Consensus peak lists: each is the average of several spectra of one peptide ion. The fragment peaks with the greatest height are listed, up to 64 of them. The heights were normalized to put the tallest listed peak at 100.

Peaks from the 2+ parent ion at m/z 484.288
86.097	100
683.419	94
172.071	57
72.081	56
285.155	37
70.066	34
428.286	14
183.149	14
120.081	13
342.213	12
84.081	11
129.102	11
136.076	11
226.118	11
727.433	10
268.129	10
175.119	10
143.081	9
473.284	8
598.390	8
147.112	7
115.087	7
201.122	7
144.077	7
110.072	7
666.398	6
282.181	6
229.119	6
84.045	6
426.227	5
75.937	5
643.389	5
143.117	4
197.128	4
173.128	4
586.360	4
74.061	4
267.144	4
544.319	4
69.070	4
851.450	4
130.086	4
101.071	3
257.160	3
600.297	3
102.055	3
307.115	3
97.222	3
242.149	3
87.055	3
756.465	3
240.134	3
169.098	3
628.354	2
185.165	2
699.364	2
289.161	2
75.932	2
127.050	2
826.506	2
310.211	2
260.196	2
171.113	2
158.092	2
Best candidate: NGIPLALNR
Match probability: 0.99
Not ruled out: none close
PTMs: none
Calculated mass: 966.5611 Da
Share of listed intensity explained: 58%
Protein: Peptidoglycan D,D-transpeptidase MrdA (mrdA, P0AD65)
Identified fragments:
ion	m/z
imm P	70.066
imm L/I	86.097
a1	87.055
int GI-CO	143.117
a2	144.077
y1-NH3	158.092
int GI	171.113
b2	172.071
y1	175.119
a3	257.160
b3-H2O	267.144
b3-NH3	268.129
int PLA	282.181
b3	285.155
y2	289.161
y6++	342.213
y4	473.284
y5	586.360
y6-NH3	666.398
y6	683.419

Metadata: The sample originates from Escherichia coli. Ion dissociation was performed by HCD.